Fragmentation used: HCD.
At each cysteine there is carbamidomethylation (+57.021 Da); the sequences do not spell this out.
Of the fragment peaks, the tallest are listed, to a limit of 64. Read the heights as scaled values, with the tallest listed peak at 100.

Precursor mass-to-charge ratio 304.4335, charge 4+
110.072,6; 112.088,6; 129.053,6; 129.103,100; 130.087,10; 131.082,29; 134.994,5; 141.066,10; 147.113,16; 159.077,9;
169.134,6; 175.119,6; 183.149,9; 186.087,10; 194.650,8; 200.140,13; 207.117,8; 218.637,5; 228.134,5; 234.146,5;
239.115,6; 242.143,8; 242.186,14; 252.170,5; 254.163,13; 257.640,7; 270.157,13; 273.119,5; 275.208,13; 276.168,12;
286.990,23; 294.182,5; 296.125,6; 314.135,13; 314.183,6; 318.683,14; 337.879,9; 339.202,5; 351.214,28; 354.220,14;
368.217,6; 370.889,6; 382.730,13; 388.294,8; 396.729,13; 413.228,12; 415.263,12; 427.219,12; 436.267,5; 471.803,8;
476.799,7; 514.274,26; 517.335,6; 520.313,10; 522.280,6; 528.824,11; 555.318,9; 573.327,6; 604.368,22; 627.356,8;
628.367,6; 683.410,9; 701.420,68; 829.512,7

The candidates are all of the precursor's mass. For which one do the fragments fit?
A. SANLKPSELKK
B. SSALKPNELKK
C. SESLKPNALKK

It's A: SANLKPSELKK.

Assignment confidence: 99%
Assignments:
* 129.103 = y1-H2O
* 701.420 = y6
* 131.082 = a2
* 351.214 = y6^2+
* 604.368 = y5
* 147.113 = y1
* 314.135 = internal-PSE
* 275.208 = y2
* 415.263 = y7^2+
* 427.219 = internal-PSEL
* 528.824 = y9^2+
* 141.066 = b2-H2O
* 130.087 = y1-NH3
* 520.313 = y9-NH3^2+
* 555.318 = internal-PSELK
* 159.077 = b2
* 683.410 = y6-H2O
* 471.803 = y8^2+
* 194.650 = y3^2+
* 388.294 = y3
* 829.512 = y7
* 296.125 = internal-PSE-H2O
* 517.335 = y4
* 273.119 = b3